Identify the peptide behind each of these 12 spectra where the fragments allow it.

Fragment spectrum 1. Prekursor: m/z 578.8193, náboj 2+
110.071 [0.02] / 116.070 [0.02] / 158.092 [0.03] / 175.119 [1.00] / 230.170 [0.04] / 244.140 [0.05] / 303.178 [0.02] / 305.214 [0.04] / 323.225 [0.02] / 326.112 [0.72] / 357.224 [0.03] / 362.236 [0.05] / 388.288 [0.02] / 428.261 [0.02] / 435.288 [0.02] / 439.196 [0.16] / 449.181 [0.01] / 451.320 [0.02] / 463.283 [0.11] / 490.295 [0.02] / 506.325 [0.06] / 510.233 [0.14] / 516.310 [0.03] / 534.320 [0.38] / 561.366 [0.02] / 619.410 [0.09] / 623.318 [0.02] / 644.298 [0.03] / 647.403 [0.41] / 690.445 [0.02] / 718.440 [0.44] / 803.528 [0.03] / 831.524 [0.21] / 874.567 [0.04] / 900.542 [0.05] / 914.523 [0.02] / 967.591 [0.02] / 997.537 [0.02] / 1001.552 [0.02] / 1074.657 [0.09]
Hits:
#1 [+304.2071]-GTAIAIC[+47.9847]R [40%]
Precursor neutral mass: 1155.624 Da
Peaks accounted for:
158.09,y1-NH3
175.12,y1
305.21,whole tag
326.11,y2
362.24,b1
435.29,a2
439.20,y3
463.28,b2
506.33,a3
510.23,y4
516.31,b3-H2O
534.32,b3
619.41,a4
623.32,y5
647.40,b4
690.45,a5
718.44,b5
803.53,a6
831.52,b6

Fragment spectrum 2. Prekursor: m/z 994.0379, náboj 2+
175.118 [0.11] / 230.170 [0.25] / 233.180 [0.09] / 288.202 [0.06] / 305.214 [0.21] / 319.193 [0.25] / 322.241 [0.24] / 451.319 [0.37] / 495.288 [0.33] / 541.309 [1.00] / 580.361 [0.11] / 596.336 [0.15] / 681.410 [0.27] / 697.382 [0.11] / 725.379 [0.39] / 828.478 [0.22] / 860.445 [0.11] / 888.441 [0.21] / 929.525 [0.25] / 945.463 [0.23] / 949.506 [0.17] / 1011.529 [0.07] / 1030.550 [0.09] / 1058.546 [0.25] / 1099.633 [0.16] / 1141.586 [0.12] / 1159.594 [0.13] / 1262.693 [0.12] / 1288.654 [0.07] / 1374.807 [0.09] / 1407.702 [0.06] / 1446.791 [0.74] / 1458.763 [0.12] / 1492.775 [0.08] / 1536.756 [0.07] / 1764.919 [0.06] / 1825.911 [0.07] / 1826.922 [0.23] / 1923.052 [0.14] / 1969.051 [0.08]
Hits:
#1 (+304.21)-W(+3.99)TEYGLTFTEK(+304.21) [90%]
PTMs: a TMTpro tag on the N-terminus, oxidation to kynurenine on W1 and a TMTpro tag on K11
Mass error: +0.9 ppm
Protein: Non-selective voltage-gated ion channel VDAC1 (Vdac1, Q60932)
Precursor neutral mass: 1986.061 Da
Residues whose order the peaks leave open: none
Peaks accounted for:
305.21,whole tag
451.32,y1
495.29,b1
541.31,y7-H2O++
580.36,y2
596.34,b2
681.41,y3
697.38,a3
725.38,b3
828.48,y4
860.45,a4
888.44,b4
929.53,y5
945.46,b5
1030.55,a6
1058.55,b6
1099.63,y7
1141.59,b7-H2O
1159.59,b7
1262.69,y8
1288.65,b8-H2O
1407.70,b9
1492.78,y10
1536.76,b10

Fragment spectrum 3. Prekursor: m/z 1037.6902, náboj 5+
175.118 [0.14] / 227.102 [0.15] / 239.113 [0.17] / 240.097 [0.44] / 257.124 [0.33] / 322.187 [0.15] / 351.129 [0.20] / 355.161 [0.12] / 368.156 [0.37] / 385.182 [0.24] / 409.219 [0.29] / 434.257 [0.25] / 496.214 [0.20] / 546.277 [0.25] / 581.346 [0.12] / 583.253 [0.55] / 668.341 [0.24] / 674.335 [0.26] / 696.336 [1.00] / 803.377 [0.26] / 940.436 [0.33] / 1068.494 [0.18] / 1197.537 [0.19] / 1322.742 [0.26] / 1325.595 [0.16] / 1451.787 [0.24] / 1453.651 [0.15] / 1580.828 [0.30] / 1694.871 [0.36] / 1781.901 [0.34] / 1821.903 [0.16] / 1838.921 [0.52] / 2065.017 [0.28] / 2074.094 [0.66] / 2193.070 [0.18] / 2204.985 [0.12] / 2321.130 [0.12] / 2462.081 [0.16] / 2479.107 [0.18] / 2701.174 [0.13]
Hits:
#1 [+304.2071]-EC[+45.9877]LPPK[+304.2071]EENSGPEQQQQQEQQQQQQQQQEQHEQHSFR isolated at M+1 [85%]
Protein: Equilibrative nucleobase transporter 1 (Slc43a3, A2AVZ9)
Precursor neutral mass: 5183.415 Da (M+1 peak)
Peaks accounted for:
175.12,y1
227.10,PE internal
257.12,QQ internal
322.19,y2
355.16,PEQ internal
385.18,QQQ internal
409.22,y3
434.26,b1
546.28,y4
583.25,b2
668.34,a3
674.34,y5
696.34,b3
803.38,y6
940.44,y7
1068.49,y8
1197.54,y9
1322.74,b6
1325.60,y10
1451.79,b7
1453.65,y11
1580.83,b8
1694.87,b9
1781.90,b10
1821.90,b11-NH3
1838.92,b11
2065.02,b13
2193.07,b14
2204.99,y17-NH3
2321.13,b15
2462.08,y19-NH3
2479.11,y19

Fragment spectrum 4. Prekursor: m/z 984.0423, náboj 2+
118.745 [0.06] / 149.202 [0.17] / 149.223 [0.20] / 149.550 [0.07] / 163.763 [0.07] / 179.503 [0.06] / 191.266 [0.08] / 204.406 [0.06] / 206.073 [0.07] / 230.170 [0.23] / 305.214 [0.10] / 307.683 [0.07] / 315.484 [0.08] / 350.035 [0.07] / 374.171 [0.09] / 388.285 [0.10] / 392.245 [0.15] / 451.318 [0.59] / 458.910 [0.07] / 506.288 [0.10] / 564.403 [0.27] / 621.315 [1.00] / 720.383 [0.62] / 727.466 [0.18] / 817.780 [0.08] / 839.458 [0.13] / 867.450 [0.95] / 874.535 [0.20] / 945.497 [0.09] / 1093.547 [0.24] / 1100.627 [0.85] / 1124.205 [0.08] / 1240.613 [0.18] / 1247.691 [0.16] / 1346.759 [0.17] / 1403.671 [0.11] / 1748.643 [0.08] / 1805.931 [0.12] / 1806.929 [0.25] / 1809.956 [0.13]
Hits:
#1 (+304.21)-SNDVFPEFYLK(+304.21) [99%]
PTMs: a TMTpro tag on the N-terminus and a TMTpro tag on K11
Mass error: +0.2 ppm
Protein: Collagen alpha-3(VI) chain (Col6a3, E9PWQ3)
Precursor neutral mass: 1966.070 Da
Residues whose order the peaks leave open: P6-E7
Peaks accounted for:
305.21,whole tag
374.17,FPE internal
392.25,b1
451.32,y1
506.29,b2
564.40,y2
621.32,b3
720.38,b4
727.47,y3
839.46,a5
867.45,b5
874.54,y4
1093.55,b7
1100.63,y6
1240.61,b8
1247.69,y7
1346.76,y8
1403.67,b9

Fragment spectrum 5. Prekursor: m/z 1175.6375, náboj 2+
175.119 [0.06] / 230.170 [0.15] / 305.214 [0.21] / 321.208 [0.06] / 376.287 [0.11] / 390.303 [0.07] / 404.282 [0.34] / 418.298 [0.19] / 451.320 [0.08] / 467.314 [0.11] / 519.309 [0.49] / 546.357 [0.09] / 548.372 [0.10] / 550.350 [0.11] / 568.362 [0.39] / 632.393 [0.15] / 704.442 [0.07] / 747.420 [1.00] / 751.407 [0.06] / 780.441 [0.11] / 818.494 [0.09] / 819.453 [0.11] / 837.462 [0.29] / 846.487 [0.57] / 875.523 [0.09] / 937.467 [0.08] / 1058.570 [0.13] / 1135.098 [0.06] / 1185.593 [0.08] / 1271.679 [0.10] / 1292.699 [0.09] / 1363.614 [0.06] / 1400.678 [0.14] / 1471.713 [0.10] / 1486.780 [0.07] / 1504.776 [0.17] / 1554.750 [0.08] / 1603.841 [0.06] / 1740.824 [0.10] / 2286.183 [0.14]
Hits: none found
Precursor neutral mass: 2349.260 Da

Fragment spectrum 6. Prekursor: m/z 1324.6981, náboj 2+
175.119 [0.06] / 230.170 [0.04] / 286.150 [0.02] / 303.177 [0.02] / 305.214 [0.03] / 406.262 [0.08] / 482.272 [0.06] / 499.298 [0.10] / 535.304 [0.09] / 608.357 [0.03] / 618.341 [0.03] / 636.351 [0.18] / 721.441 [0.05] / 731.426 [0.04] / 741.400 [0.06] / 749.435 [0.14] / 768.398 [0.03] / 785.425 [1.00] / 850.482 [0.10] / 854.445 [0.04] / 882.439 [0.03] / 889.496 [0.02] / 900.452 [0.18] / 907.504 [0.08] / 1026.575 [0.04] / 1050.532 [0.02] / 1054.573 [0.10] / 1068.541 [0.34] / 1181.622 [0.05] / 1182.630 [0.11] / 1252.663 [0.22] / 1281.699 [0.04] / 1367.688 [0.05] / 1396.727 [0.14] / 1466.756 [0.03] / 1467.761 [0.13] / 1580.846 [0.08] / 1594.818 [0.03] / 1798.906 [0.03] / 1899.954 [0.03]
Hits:
#1 (+304.21)-TETITGFQVDAIPAN(+0.98)GQTPVQR [99%]
PTMs: a TMTpro tag on the N-terminus and deamidation on N15
Mass error: +1.5 ppm
Protein: Fibronectin (Fn1, P11276)
Precursor neutral mass: 2647.382 Da
Residues whose order the peaks leave open: P13-A14, G16-T18, P19-V20
Peaks accounted for:
175.12,y1
286.15,y2-NH3
303.18,y2
305.21,whole tag
406.26,b1
482.27,y4-NH3
499.30,y4
535.30,b2
608.36,a3
618.34,b3-H2O
636.35,b3
721.44,a4
731.43,b4-H2O
749.44,b4
768.40,y7-NH3
785.43,y7
850.48,b5
882.44,y8-H2O
889.50,b6-H2O
900.45,y8
907.50,b6
1026.58,a7
1050.53,y10-H2O
1054.57,b7
1068.54,y10
1181.62,y11
1182.63,b8
1252.66,y12
1281.70,b9
1367.69,y13
1396.73,b10
1466.76,y14
1467.76,b11
1580.85,b12
1594.82,y15
1798.91,y17
1899.95,y18

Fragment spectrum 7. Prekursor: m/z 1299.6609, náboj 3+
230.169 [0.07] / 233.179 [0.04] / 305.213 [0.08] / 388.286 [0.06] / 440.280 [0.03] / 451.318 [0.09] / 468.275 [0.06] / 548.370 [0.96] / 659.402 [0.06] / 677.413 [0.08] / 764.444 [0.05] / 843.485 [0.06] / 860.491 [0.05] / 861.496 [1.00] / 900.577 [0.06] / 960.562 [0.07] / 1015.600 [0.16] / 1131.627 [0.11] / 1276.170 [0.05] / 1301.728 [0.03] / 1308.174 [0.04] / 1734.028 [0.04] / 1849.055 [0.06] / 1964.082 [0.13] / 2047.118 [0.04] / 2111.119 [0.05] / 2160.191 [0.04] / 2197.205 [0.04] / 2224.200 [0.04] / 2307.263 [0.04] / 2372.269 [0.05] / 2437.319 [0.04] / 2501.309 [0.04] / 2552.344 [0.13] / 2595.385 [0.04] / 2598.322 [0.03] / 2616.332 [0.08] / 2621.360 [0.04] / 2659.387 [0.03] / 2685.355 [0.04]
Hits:
#1 [+304.2071]-YK[+304.2071]DSAQK[+304.2071]DDM[+15.9949]IFEDC[+45.9877]GNVPSEPK[+304.2071] isolated at M+2 [85%]
Protein: Sodium/potassium-transporting ATPase subunit beta-1 (Atp1b1, P14094)
Precursor neutral mass: 3895.961 Da (M+2 peak)
Peaks accounted for:
305.21,whole tag
440.28,a1
451.32,y1
468.28,b1
548.37,y2
659.40,y3-H2O
677.41,y3
764.44,y4
843.49,y5-H2O
861.50,y5
900.58,b2
960.56,y6
1015.60,b3
1131.63,y8
1301.73,b6
1308.17,b14++
1734.03,b7
1849.06,b8
1964.08,b9
2047.12,b10-CH4SO
2111.12,b10
2160.19,b11-CH4SO
2224.20,b11
2307.26,b12-CH4SO
2598.32,b14-NH3

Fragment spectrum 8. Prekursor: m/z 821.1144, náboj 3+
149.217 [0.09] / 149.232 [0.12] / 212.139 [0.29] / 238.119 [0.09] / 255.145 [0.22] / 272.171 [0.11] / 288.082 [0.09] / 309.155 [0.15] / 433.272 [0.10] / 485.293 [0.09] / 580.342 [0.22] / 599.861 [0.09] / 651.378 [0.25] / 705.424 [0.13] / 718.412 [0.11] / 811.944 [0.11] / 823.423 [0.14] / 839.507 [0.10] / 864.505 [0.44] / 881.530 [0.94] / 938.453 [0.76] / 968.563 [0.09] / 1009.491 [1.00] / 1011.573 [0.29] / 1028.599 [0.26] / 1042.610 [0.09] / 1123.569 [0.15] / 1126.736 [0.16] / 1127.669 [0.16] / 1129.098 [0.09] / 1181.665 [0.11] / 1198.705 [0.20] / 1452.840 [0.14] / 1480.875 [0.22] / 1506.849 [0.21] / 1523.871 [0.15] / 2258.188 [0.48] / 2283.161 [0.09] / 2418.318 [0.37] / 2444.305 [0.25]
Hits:
#1 (+304.21)-AGFAGDDAPRAVFPSIVGRPR isolated at M+1 [90%]
PTMs: a TMTpro tag on the N-terminus
Precursor neutral mass: 2460.321 Da (M+1 peak)
Residues whose order the peaks leave open: A1-G2, G5-D6, P9-R10, P14-V17, G18-R19, P20-R21
Peaks accounted for:
255.15,y2-NH3
272.17,y2
288.08,GDD internal
433.27,b2
485.29,y4
580.34,b3
599.86,y11++
651.38,b4
823.42,b6
864.51,y8-NH3
881.53,y8
938.45,b7
1009.49,b8
1011.57,y9-NH3
1028.60,y9
1127.67,y10
1198.71,y11

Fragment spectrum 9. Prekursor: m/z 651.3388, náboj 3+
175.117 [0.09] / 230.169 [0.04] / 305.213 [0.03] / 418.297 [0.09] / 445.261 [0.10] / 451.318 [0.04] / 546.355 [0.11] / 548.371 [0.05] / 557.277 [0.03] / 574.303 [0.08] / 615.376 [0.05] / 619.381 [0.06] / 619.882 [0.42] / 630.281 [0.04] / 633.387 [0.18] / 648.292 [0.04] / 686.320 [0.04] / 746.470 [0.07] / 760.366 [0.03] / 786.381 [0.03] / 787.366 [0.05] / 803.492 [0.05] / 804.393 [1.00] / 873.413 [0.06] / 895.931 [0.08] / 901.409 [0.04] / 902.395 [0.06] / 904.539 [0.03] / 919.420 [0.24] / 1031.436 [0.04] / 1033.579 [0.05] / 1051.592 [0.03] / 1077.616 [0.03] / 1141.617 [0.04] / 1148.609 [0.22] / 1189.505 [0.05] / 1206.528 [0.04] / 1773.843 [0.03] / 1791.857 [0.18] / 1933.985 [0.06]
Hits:
#1 (+304.21)-LQSIGTEN(+0.98)TEENRR [99%]
PTMs: a TMTpro tag on the N-terminus and deamidation on N8
Mass error: +0.7 ppm
Precursor neutral mass: 1950.995 Da
Residues whose order the peaks leave open: T9-E10, N12-R13
Peaks accounted for:
175.12,y1
305.21,whole tag
418.30,b1
445.26,y3
546.36,b2
557.28,y4-NH3
574.30,y4
615.38,b3-H2O
633.39,b3
686.32,y5-NH3
746.47,b4
786.38,y6-H2O
787.37,y6-NH3
803.49,b5
804.39,y6
901.41,y7-H2O
902.40,y7-NH3
904.54,b6
919.42,y7
1031.44,y8-NH3
1033.58,b7
1148.61,b8
1189.51,y10-NH3
1206.53,y10

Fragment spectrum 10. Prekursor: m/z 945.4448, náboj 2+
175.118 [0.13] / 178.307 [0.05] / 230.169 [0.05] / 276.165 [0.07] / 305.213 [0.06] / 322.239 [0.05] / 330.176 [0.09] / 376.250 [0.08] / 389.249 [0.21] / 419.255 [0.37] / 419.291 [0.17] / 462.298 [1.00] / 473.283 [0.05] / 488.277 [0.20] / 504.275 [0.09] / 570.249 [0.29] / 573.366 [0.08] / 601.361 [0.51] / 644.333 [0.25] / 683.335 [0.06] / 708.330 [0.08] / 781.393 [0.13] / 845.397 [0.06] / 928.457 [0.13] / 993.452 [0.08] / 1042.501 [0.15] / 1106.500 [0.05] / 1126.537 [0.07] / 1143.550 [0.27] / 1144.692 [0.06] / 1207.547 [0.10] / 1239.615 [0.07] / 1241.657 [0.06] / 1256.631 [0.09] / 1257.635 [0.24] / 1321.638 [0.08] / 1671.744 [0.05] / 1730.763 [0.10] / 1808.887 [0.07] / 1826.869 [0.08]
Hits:
#1 [+304.2071]-NC[+45.9877]LTNFHGM[+15.9949]DLTR isolated at M+2 [90%]
Precursor neutral mass: 1888.875 Da (M+2 peak)
Peaks accounted for:
175.12,y1
276.17,y2
305.21,whole tag
389.25,y3
419.26,b1
504.28,y4
644.33,y6-CH4SO
708.33,y6
781.39,y7-CH4SO
845.40,y7
928.46,y8-CH4SO
1042.50,y9-CH4SO
1106.50,y9
1143.55,y10-CH4SO
1207.55,y10
1256.63,y11-CH4SO
1257.64,y11-CH4SO isotope

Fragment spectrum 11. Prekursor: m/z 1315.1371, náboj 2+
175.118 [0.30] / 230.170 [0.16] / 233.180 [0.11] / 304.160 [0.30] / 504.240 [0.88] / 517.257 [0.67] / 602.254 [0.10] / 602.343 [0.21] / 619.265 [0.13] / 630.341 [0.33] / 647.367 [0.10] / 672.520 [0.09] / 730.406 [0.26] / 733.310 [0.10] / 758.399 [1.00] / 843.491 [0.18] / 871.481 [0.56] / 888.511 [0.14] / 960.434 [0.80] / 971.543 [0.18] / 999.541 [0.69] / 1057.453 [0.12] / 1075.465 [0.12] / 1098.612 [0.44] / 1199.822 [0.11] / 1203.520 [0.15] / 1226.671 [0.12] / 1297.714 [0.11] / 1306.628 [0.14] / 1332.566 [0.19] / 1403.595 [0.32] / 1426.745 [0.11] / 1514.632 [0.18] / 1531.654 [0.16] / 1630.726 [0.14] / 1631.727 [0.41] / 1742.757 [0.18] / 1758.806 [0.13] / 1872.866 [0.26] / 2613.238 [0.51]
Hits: unknown
Precursor neutral mass: 2628.260 Da

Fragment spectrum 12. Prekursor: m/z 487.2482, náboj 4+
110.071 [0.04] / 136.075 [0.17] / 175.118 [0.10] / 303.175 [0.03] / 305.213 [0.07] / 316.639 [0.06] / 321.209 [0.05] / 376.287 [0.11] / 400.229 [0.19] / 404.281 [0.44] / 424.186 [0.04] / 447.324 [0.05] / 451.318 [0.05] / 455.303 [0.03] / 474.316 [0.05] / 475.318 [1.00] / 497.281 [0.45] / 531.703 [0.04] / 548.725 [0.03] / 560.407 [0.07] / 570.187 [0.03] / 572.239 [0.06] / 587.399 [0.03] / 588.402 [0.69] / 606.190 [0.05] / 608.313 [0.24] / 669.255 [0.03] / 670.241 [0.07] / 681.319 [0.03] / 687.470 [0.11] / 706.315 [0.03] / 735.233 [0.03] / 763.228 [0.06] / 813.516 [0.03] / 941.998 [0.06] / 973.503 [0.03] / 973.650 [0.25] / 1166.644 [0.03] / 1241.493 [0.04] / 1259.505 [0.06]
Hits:
#1 (+304.21)-VALVYGQM(+15.99)NEPPGAR and an aluminium ion in place of three protons (+23.958 Da), position not fixed by the fragments [90%]
Protein: ATP synthase F(1) complex catalytic subunit beta, mitochondrial (Atp5f1b, P56480)
Precursor neutral mass: 1944.964 Da
Peaks accounted for:
136.08,Imm-Y
175.12,y1
303.18,y3
305.21,whole tag
316.64,y6-H2O++
376.29,a1
400.23,y4
404.28,b1
447.32,a2
475.32,b2
497.28,y5
548.73,y10++
560.41,a3
588.40,b3
687.47,b4
1241.49,y11-H2O
1259.51,y11

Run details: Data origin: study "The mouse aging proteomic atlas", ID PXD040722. Organism of origin: Mus musculus. Peptides were generated by digestion with trypsin. For these measurements the instrument was Orbitrap Fusion Lumos.